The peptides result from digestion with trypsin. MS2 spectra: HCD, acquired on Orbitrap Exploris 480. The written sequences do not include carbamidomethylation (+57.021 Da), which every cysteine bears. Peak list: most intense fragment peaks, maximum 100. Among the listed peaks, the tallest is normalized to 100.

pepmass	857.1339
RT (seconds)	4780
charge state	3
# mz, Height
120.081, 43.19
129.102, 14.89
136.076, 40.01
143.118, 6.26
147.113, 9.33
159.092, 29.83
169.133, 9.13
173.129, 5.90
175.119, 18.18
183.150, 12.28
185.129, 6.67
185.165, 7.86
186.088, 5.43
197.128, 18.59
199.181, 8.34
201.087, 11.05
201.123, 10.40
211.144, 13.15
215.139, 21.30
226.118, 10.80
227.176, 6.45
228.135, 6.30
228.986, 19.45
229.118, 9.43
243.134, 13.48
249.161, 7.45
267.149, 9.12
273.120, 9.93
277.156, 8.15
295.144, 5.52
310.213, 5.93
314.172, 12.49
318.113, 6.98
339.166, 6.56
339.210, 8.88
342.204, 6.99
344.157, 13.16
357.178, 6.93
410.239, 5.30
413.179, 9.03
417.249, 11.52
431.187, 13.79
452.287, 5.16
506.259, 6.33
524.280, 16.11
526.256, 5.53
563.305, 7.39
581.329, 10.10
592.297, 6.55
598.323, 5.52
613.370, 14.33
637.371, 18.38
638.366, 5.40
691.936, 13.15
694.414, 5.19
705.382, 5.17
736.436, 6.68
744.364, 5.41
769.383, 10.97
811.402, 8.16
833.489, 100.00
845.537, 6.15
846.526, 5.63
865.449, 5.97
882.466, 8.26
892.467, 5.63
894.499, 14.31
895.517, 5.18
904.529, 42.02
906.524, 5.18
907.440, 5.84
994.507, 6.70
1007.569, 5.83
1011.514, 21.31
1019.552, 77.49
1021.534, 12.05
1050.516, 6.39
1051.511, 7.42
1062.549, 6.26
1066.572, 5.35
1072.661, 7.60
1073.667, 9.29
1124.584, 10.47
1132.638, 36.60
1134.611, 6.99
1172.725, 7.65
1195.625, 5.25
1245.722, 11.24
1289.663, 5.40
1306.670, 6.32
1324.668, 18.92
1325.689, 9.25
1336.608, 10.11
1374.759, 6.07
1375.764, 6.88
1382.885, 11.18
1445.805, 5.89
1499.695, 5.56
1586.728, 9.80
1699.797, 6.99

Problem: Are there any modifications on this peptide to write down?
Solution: None.

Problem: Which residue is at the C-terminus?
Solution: Arginine (R).

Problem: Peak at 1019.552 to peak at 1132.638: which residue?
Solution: Difference 113.086, in line with leucine or isoleucine (L/I) (residue mass 113.084).

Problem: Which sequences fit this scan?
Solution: ASNASPQLLELAELLDAPVITTFR
Confidence: secure
Runners-up: none

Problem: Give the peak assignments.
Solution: 833.489 y7 | 1019.552 y9 | 120.081 immonium F | 904.529 y8 | 1132.638 y10 | 1011.514 b10 | 215.139 int. IT | 1324.668 b13 | 197.128 int. PV | 637.371 y5 | 175.119 y1 | 524.280 y4 | 431.187 b5 | 243.134 int. LE | 344.157 b4 | 314.172 int. ELA | 417.249 y7(2+) | 1245.722 y11 | 201.087 int. AE | 769.383 b8 | 226.118 int. PQ | 1124.584 b11 | 201.123 int. LD-CO | 581.329 int. PQLLE | 273.120 b3 | 229.118 int. LD | 169.133 int. PV-CO | 413.179 b5-H2O | 199.181 int. LL-CO | 882.466 b9 | 342.204 int. LLD | 1375.764 y12 13C | 736.436 y6 | 185.129 int. LA | 227.176 int. LL | 1306.670 b13-H2O | 1374.759 y12 | 865.449 b9-NH3 | 310.213 int. PVI | 1445.805 y13 | 186.088 int. NA | 1195.625 b12 | 694.414 int. PQLLEL | 452.287 int. PQLL

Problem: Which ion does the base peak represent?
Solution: The ion y7 accounts for m/z 833.489: the last 7 residues (PVITTFR), charge 1+.

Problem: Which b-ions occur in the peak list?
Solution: b3, b4, b5, b8, b9, b10, b11, b12 and b13.

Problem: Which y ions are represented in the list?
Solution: y1, y4, y5, y6, y7, y8, y9, y10, y11, y12 and y13.